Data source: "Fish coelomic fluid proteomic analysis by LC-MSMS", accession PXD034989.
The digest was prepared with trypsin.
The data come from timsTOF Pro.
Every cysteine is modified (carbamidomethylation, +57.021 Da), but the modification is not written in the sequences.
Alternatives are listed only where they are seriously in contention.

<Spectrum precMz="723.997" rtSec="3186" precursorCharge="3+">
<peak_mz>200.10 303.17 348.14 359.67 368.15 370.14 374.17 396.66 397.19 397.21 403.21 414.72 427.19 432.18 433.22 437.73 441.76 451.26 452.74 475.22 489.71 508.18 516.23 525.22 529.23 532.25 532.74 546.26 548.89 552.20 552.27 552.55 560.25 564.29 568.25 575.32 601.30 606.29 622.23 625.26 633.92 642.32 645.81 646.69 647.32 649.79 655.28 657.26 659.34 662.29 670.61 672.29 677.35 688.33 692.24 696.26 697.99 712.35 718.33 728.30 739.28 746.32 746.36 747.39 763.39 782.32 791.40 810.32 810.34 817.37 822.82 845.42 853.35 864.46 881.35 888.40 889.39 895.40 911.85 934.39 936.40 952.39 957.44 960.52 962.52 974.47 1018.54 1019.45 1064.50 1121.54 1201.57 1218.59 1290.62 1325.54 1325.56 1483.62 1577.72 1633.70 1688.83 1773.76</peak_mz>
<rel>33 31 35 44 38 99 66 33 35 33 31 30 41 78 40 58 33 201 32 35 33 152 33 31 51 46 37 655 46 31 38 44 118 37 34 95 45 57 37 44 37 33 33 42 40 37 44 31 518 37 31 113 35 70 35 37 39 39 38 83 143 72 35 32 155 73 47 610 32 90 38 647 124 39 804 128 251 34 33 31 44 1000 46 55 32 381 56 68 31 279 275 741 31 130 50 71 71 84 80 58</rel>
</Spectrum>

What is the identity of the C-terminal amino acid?
Arginine, written R.

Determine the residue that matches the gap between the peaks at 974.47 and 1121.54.
The difference is 147.07, which corresponds to phenylalanine (F), residue mass 147.07.

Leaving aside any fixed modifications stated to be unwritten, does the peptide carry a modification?
Yes - oxidation on M4.

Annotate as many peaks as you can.
y2 +QR (303.17); y4 +NE (546.26); y5 +L (659.34); y6 +W (845.42); y7 +E (974.47); y8 +F (1121.54); y9 +P (1218.59); b6 (739.28); b6++ (370.14); b7 +A (810.32); b8 +A (881.35); b9 +A (952.39); b10++ +P (525.22); b12 +FE (1325.56); b16++ (934.39); y4-NH3 (529.23); y5-NH3 (642.32); y7-NH3 (957.44); y8-H2O++ (552.27); y9-NH3 (1201.57); b7-CH4SO (746.32); b7-H2O++ (396.66); b8-H2O++ (432.18); b9-CH4SO (888.40); b10-H2O++ (516.23); a8 (853.35); precursor-NH3+++ (718.33); internal PFE (374.17); internal PFEW (560.25)

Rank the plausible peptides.
* SHHM[Oxidation]TEAAAPFEWLNEQR (prob. 0.99)

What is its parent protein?
Complement C3-like (LOC110514149, A0A8K9XYJ8, Oncorhynchus mykiss), residues 1343 to 1360; it is shared, with other genes numbering 2.

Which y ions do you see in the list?
y2, y4, y5, y6, y7, y8 and y9.

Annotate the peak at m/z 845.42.
Peak m/z 845.42 -> y6: the last 6 residues (WLNEQR), charge 1+.

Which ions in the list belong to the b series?
b6, b7, b8, b9, b10, b12 and b16.